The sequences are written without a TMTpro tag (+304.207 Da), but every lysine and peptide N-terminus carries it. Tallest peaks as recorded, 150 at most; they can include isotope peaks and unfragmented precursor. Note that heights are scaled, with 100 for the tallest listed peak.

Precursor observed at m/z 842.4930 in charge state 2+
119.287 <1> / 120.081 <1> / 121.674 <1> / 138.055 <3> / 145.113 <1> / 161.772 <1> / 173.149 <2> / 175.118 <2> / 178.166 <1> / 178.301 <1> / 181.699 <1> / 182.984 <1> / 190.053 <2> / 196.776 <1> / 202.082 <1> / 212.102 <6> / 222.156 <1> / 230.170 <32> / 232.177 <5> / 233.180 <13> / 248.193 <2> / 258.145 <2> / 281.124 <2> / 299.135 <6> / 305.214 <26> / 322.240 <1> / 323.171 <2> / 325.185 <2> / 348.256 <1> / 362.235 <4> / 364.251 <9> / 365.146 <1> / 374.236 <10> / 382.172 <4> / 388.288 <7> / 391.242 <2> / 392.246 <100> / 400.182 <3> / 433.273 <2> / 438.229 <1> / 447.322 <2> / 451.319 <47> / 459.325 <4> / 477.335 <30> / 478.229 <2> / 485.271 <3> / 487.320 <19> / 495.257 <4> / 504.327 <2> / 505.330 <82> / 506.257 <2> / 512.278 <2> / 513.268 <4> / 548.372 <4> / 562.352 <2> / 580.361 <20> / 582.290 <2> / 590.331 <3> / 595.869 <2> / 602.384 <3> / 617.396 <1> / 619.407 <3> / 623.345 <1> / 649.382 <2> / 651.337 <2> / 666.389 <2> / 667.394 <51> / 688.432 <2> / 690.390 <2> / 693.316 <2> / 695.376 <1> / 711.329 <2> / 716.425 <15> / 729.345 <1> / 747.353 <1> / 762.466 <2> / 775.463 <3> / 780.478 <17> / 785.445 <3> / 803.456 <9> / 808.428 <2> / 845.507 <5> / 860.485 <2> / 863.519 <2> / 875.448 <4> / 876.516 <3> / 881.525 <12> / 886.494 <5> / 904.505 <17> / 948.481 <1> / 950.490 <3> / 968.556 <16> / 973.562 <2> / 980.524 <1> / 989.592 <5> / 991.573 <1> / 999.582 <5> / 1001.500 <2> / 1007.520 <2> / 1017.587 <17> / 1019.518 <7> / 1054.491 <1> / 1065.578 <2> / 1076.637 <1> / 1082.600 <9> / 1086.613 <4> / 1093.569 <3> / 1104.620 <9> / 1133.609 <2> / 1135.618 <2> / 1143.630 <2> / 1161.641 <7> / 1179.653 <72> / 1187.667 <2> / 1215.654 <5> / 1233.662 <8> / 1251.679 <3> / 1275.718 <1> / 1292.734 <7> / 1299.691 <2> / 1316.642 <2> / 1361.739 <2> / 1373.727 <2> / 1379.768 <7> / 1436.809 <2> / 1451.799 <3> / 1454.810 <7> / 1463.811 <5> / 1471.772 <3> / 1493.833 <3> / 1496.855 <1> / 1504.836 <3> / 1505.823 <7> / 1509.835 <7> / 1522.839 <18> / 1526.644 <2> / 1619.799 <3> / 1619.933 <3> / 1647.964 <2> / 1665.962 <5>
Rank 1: SLPNSTLSEK
Probability: 99%
Modified residues: only the fixed ones
Calculated mass: 1682.9700 Da
Error: +0.9 ppm
Matched intensity: 70%
Bond coverage: 9 of 9
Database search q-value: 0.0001
Taxon: Mus musculus
Peak annotations: y1 (451.319), y2 (580.361), y3 (667.394), y4 (780.478), y5 (881.525), y6 (968.556), y7 (1082.600), y8 (1179.653), y8^2 (590.331), y9 (1292.734), b1 (392.246), b2 (505.330), b3 (602.384), b4 (716.425), b5 (803.456), b6 (904.505), b7 (1017.587), b8 (1104.620), b9 (1233.662), y2-H2O (562.352), y3-H2O (649.382), y4-H2O (762.466), y5-H2O (863.519), y7-NH3 (1065.578), y8-H2O (1161.641), y9-NH3 (1275.718), b2-H2O (487.320), b5-H2O (785.445), b6-H2O (886.494), b7-H2O (999.582), b8-H2O (1086.613), b9-H2O (1215.654), a1 (364.251), a2 (477.335), a4 (688.432), a5 (775.463), a6 (876.516), a7 (989.592), internal NS (202.082), internal PN (212.102), internal PNS-H2O (281.124), internal PNS (299.135), internal LPN (325.185), internal PNST (400.182), internal PNSTL (513.268), intact tag (305.214)

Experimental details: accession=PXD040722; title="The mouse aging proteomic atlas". The sample is from Mus musculus. The sample: strain: C57BL/6J; genotype: wild type; mixed in run: ages 6, 15, 24 and 30 months. Proteins were cut into peptides with trypsin. The data come from Orbitrap Fusion Lumos.